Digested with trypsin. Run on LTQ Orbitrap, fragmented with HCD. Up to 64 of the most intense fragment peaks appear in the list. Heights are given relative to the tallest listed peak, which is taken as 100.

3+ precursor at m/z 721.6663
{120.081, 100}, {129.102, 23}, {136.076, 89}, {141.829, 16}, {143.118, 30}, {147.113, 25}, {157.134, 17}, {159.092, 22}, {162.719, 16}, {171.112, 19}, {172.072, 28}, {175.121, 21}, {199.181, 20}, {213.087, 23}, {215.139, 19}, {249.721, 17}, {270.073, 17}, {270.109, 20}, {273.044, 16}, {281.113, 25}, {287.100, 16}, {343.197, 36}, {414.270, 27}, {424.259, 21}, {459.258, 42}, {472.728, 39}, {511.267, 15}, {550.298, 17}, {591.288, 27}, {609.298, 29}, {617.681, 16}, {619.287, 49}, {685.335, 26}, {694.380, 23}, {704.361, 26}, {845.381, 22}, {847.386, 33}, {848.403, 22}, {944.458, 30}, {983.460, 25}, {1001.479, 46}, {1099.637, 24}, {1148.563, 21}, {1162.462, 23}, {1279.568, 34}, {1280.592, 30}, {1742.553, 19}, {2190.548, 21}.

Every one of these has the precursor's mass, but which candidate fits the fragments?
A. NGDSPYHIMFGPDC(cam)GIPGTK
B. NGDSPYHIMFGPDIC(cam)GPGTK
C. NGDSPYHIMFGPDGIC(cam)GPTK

Choice B (NGDSPYHIMFGPDIC(cam)GPGTK).

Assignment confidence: confident, 99%
Annotated peaks: 120.081 -> immonium F, 129.102 -> y1-H2O, 136.076 -> immonium Y, 147.113 -> y1, 172.072 -> b2, 213.087 -> int(PD), 270.073 -> b3-NH3, 270.109 -> int(GPD), 287.100 -> b3, 459.258 -> y5, 472.728 -> y9^2, 511.267 -> int(PYHI), 619.287 -> y6, 847.386 -> y8, 944.458 -> y9, 983.460 -> y10-H2O, 1001.479 -> y10, 1148.563 -> y11, 1279.568 -> y12